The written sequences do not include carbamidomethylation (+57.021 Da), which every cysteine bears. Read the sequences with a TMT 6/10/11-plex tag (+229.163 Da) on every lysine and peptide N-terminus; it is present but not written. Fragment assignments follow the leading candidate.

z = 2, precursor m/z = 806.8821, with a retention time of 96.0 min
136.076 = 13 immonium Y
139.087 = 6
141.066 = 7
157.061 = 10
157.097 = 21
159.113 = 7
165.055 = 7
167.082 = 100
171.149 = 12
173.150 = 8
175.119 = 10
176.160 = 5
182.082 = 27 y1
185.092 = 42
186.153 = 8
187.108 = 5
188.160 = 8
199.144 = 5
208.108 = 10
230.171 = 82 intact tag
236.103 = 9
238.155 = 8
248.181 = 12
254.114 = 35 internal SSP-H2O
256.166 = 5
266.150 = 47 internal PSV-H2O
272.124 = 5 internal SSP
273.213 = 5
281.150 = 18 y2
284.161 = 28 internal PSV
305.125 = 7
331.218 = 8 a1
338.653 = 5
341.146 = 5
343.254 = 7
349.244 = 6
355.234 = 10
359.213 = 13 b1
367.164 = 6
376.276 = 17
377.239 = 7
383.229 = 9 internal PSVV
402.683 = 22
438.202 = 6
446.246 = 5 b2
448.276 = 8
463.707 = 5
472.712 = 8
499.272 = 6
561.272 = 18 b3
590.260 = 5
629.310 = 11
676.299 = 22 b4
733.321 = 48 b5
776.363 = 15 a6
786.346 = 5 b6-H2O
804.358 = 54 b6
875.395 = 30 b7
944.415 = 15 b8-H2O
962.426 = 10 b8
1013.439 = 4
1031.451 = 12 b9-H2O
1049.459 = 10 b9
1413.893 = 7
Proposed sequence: ESDDGAASSPSVVY - secure
Chemical formula: C65[13C]4H106N15[15N]O28
Intensity explained: 53%
Bond coverage: 11 of 13
Source protein: Uncharacterized protein (EMIHUDRAFT_435279, R1EQ84)
Position in protein: 210-223
Organism: Emiliania huxleyi
Precursor neutral mass: 1611.750 Da

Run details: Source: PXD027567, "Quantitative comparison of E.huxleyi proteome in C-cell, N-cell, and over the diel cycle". Sample source (organism): Emiliania huxleyi. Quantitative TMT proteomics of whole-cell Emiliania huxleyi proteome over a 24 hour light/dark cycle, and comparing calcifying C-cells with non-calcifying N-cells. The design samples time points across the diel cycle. The sample was digested using trypsin. Instrument = Q Exactive HF; fragmentation = HCD.